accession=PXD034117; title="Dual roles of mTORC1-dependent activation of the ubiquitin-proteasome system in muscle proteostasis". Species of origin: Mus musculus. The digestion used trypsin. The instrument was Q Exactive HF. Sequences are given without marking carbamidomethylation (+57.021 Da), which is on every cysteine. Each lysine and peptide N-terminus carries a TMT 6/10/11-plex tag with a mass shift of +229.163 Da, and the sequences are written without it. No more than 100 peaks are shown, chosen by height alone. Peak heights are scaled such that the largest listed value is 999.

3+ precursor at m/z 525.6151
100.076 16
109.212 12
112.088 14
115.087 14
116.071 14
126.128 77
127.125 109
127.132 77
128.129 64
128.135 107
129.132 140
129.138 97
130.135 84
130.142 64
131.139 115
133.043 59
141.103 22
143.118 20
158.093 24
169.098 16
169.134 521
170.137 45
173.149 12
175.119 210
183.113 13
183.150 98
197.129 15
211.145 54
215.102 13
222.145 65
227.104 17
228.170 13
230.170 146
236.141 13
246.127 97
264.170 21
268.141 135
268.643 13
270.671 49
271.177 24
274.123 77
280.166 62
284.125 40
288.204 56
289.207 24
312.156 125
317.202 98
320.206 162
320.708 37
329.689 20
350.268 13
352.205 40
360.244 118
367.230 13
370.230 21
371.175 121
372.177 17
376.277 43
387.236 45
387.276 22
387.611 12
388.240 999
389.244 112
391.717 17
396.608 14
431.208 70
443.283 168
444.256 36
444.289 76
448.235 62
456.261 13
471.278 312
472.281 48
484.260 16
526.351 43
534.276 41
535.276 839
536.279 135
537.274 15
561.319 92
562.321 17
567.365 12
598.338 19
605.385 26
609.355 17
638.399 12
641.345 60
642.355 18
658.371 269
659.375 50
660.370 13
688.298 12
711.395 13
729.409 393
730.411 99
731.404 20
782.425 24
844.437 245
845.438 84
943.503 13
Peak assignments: 388.240 is b(2) | 535.276 is b(3) | 169.134 is PV-CO internal | 729.409 is y(6) | 471.278 is b(3)-CH4SO | 658.371 is y(5) | 844.437 is y(7) | 175.119 is y(1) | 230.170 is cleaved tag | 129.132 is tag reporter | 536.279 is b(3) M+1 | 312.156 is PVD internal | 371.175 is PLC internal | 360.244 is a(2) | 131.139 is tag reporter | 389.244 is b(2) M+1 | 127.125 is tag reporter | 128.135 is tag reporter | 730.411 is y(6) M+1 | 183.150 is PL-CO internal | 317.202 is b(1) | 246.127 is LC-CO internal | 129.138 is tag reporter | 561.319 is y(4) | 130.135 is tag reporter | 845.438 is y(7) M+1 | 126.128 is tag reporter | 274.123 is LC internal | 127.132 is tag reporter | 431.208 is y(3)-NH3 | 128.129 is tag reporter | 130.142 is tag reporter | 448.235 is y(3) | 641.345 is y(5)-NH3 | 133.043 is Imm-C(cam) | 288.204 is y(2) | 211.145 is PL internal | 659.375 is y(5) M+1 | 472.281 is b(3)-CH4SO M+1 | 170.137 is PV-CO internal M+1 | 284.125 is DAP internal | 782.425 is b(6)-CH4SO | 271.177 is y(2)-NH3 | 158.093 is y(1)-NH3 | 289.207 is y(2) M+1 | 141.103 is AP-CO internal | 370.230 is b(2)-H2O | 731.404 is b(5) | 329.689 is y(5)++ | 642.355 is y(5)-NH3 M+1 | 372.177 is PLC internal M+1 | 562.321 is y(4) M+1 | 484.260 is PLCL internal | 169.098 is AP internal | 197.129 is PV internal | 112.088 is Imm-R-NH3 | 215.102 is VD internal | 943.503 is y(8)
Putative IDs:
1. SAM(ox)PVDAPLCLR | high
Modifications: oxidation on M3
Precursor mass error: +4.8 ppm
Matched intensity: 83%
Bond coverage: 11 of 11
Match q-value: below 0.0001
Organism: Mus musculus
Neutral mass: 1573.823 Da
Residues whose order the peaks leave open: none